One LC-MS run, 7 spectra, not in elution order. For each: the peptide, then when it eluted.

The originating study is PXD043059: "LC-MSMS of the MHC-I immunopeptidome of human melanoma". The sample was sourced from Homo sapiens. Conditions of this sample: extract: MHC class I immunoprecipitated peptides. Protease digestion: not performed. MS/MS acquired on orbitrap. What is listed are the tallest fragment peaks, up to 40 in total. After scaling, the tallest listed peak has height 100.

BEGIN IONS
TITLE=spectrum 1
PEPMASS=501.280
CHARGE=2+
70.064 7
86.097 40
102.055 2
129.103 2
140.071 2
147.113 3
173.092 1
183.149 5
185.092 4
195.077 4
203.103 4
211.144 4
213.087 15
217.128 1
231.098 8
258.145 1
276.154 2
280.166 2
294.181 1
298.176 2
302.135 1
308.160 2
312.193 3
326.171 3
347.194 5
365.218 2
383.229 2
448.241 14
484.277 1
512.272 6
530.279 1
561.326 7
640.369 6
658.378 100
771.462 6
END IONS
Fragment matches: [(147.113, "y1"), (276.154, "y2"), (347.194, "y3"), (448.241, "y4"), (561.326, "y5"), (658.378, "y6"), (771.462, "y7"), (231.098, "b2"), (129.103, "y1-H2O"), (258.145, "y2-H2O"), (640.369, "y6-H2O"), (213.087, "b2-H2O"), (326.171, "b3-H2O"), (102.055, "a1"), (203.103, "a2"), (173.092, "int. TA"), (183.149, "int. IP-CO"), (211.144, "int. IP"), (294.181, "int. TIP-H2O"), (302.135, "int. TAE"), (312.193, "int. TIP"), (383.229, "int. PLTA"), (512.272, "int. PLTAE"), (70.064, "immonium P"), (86.097, "immonium L/I")]
Interpretation: ETIPLTAEK
Match confidence: very strong
Elution time: 48.4 minutes

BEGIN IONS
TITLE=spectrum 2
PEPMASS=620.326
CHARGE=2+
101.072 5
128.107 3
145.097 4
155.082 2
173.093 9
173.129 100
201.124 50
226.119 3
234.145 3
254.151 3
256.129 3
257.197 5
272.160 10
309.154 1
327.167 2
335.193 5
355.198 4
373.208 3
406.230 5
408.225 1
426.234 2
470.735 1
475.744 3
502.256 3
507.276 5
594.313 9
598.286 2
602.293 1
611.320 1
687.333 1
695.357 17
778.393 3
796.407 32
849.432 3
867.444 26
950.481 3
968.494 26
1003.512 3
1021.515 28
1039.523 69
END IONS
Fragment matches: [(234.145, "y2"), (335.193, "y3"), (406.230, "y4"), (507.276, "y5"), (594.313, "y6"), (695.357, "y7"), (796.407, "y8"), (867.444, "y9"), (968.494, "y10"), (1039.523, "y11"), (201.124, "b2"), (272.160, "b3"), (373.208, "b4"), (778.393, "y8-H2O"), (849.432, "y9-H2O"), (950.481, "y10-H2O"), (475.744, "y10-H2O++"), (1021.515, "y11-H2O"), (254.151, "b3-H2O"), (355.198, "b4-H2O"), (426.234, "b5-H2O"), (173.129, "a2"), (611.320, "prec-H2O++"), (145.097, "int. AT-CO"), (155.082, "int. AT-H2O"), (173.093, "int. AT")]
Interpretation: TVATATTSTATSK
Match confidence: very strong
Elution time: 23.5 minutes

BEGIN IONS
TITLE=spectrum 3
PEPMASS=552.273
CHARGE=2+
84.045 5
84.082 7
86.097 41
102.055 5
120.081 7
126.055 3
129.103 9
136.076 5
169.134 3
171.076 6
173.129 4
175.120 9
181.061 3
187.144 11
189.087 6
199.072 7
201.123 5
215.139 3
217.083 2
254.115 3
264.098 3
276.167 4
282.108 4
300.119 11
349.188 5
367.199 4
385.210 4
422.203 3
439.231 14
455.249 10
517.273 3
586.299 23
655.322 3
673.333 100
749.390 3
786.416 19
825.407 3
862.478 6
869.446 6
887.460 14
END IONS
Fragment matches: [(175.120, "y1"), (276.167, "y2"), (439.231, "y3"), (586.299, "y4"), (673.333, "y5"), (786.416, "y6"), (887.460, "y7"), (217.083, "b2"), (422.203, "y3-NH3"), (655.322, "y5-H2O"), (869.446, "y7-H2O"), (199.072, "b2-H2O"), (300.119, "b3-H2O"), (102.055, "a1"), (189.087, "a2"), (173.129, "int. IS-CO"), (187.144, "int. TI-CO"), (201.123, "int. IS"), (215.139, "int. TI"), (84.045, "immonium E-H2O"), (86.097, "immonium L/I"), (120.081, "immonium F"), (136.076, "immonium Y")]
Interpretation: ESTISFYTR
Match confidence: very strong
Elution time: 56.0 minutes

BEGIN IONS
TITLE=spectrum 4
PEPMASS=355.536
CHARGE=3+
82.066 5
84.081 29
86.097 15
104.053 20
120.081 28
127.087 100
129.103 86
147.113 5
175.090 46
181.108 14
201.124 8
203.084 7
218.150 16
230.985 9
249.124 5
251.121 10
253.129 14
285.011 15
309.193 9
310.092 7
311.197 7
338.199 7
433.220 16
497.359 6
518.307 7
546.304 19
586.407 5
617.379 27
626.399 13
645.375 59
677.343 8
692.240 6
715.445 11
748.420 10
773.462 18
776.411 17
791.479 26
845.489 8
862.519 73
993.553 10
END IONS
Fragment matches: [(218.150, "y2"), (586.407, "y5"), (715.445, "y6"), (862.519, "y7"), (993.553, "y8"), (203.084, "b2"), (201.124, "y2-NH3"), (845.489, "y7-NH3"), (175.090, "a2"), (433.220, "int. FER"), (497.359, "int. RIVK"), (546.304, "int. FERI"), (84.081, "immonium K-NH3"), (86.097, "immonium L/I"), (104.053, "immonium M"), (120.081, "immonium F")]
Interpretation: AMFERIVKA
Match confidence: very strong
Elution time: 52.7 minutes

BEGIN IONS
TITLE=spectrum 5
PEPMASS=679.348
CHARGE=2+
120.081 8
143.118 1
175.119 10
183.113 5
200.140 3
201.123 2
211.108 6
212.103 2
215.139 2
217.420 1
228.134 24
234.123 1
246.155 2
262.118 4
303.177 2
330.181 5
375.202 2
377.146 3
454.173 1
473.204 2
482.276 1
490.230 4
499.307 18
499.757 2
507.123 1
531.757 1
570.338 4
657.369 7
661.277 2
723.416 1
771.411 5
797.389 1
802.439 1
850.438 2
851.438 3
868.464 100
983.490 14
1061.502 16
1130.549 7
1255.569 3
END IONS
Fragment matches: [(175.119, "y1"), (246.155, "y2"), (570.338, "y6"), (657.369, "y7"), (771.411, "y8"), (868.464, "y9"), (983.490, "y10"), (228.134, "b2"), (375.202, "b3"), (490.230, "b4"), (482.276, "y5-NH3"), (851.438, "y9-NH3"), (211.108, "b2-NH3"), (473.204, "b4-NH3"), (200.140, "a2"), (212.103, "int. PN"), (234.123, "int. NF-CO"), (262.118, "int. NF"), (377.146, "int. NFD"), (120.081, "immonium F")]
Interpretation: LNFDPNSAPGVAR
Match confidence: very strong
Elution time: 58.7 minutes

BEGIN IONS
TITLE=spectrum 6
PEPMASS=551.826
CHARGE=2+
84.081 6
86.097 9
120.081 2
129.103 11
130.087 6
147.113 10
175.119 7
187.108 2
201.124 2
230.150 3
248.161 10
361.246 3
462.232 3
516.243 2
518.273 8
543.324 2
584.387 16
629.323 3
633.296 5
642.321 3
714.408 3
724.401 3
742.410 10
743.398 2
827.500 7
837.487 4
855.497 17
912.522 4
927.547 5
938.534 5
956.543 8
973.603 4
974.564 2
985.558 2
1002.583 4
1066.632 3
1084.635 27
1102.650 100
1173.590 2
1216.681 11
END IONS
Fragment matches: [(147.113, "y1"), (248.161, "y2"), (361.246, "y3"), (973.603, "y8"), (516.243, "b4"), (629.323, "b5"), (742.410, "b6"), (855.497, "b7"), (956.543, "b8"), (129.103, "y1-H2O"), (130.087, "y1-NH3"), (230.150, "y2-H2O"), (724.401, "b6-H2O"), (837.487, "b7-H2O"), (938.534, "b8-H2O"), (827.500, "a7"), (1102.650, "prec"), (84.081, "immonium K-NH3"), (86.097, "immonium L/I")]
Interpretation: ETERILLTK
Match confidence: very strong
Elution time: 42.8 minutes

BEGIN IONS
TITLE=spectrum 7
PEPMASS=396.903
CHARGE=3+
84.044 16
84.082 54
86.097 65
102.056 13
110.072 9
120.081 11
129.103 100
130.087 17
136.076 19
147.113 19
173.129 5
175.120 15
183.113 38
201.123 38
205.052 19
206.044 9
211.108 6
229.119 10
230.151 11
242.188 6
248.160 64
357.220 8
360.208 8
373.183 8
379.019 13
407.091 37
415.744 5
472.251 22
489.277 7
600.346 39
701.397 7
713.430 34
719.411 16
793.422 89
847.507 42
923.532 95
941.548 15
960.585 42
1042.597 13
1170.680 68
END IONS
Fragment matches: [(147.113, "y1"), (248.160, "y2"), (719.411, "y6"), (360.208, "y6++"), (847.507, "y7"), (960.585, "y8"), (229.119, "b2"), (941.548, "b8"), (1042.597, "b9"), (129.103, "y1-H2O"), (130.087, "y1-NH3"), (230.151, "y2-H2O"), (701.397, "y6-H2O"), (415.744, "y7-NH3++"), (211.108, "b2-H2O"), (923.532, "b8-H2O"), (102.056, "a1"), (201.123, "a2"), (242.188, "int. IK"), (373.183, "int. RTD"), (472.251, "int. VRTD"), (84.044, "immonium E-H2O"), (84.082, "immonium K-NH3"), (86.097, "immonium L/I")]
Interpretation: EVIKVRTDTK
Match confidence: very strong
Elution time: 25.9 minutes